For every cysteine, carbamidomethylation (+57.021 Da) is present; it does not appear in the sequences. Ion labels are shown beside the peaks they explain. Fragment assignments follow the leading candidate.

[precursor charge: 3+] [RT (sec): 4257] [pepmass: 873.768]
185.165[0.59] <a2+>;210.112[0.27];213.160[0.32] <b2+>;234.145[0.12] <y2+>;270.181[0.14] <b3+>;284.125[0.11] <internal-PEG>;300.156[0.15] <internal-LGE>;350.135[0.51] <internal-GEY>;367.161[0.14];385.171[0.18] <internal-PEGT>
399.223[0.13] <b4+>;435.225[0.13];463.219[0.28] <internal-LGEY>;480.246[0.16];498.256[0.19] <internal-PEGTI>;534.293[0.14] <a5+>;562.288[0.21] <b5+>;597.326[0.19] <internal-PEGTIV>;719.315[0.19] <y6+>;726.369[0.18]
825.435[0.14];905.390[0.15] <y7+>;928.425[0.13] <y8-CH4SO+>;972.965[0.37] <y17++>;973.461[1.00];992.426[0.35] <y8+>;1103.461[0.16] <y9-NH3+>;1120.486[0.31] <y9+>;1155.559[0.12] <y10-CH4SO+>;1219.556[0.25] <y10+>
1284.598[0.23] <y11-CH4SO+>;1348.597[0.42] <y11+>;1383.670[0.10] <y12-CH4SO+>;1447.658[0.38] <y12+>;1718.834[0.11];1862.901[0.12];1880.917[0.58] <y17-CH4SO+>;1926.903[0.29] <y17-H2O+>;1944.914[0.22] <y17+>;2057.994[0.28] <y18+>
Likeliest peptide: VLGEYIPEGTIVEVQSWSM(+15.99)NHSK - confident
Modifications: oxidation on M19
Calculated monoisotopic mass: 2618.2687 Da
Cleavages seen: 13 of 22
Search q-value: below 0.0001
Protein match: Isotrichodermin C-15 hydroxylase (SMACR_01399, A0A8S8ZSR9)
Order not shown by the fragments: V1-L2, P7-I11, S18-H21, S22-K23

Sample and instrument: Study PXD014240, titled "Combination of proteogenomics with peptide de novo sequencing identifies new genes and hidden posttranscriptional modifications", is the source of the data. Material from Sordaria macrospora was analysed. The sample: strain: R19027 (wild type); genotype: wild type; genome: PRJNA391581; material: mycelium; time: 7 days; medium: BMM liquid medium; method: trypsin digestion, pH 8. The proteins had been digested by trypsin.